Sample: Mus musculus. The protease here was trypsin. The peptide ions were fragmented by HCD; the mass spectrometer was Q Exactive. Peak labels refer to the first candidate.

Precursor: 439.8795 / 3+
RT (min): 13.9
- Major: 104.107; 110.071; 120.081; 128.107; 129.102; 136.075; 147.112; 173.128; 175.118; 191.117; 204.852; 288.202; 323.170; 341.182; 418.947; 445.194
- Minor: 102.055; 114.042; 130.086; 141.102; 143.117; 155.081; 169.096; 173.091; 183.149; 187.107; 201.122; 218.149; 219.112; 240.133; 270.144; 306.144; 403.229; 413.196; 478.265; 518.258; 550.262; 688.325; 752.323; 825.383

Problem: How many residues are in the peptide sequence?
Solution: Residues: 11.

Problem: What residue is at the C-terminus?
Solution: Arginine, i.e. R.

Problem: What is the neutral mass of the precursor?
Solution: 1316.617 Da. Working: subtract the proton mass 1.00728 from the m/z, then multiply by 3.

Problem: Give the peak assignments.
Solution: 175.118 = y_1, 288.202 = y_2, 403.229 = y_3, 518.258 = y_4, 752.323 = y_6, 445.194 = y_7(2+), 550.262 = y_9(2+), 219.112 = b_2, 688.325 = y_6-CH4SO, 825.383 = y_7-CH4SO, 413.196 = y_7-CH4SO(2+), 191.117 = a_2, 141.102 = internal AP-CO, 169.096 = internal AP, 110.071 = imm(H), 120.081 = imm(F)

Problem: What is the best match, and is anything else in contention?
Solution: FAPLHSM(ox)N(deam)DLR
Match confidence: firm, 99%

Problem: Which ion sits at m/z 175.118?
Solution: m/z 175.118 is assigned as y_1, that is, the last residue (R), charge 1+.

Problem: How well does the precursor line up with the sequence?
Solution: The theoretical value, m/z 439.8801, yields a relative error of -1.3 ppm.

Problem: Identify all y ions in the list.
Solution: y1, y2, y3, y4, y6, y7 and y9.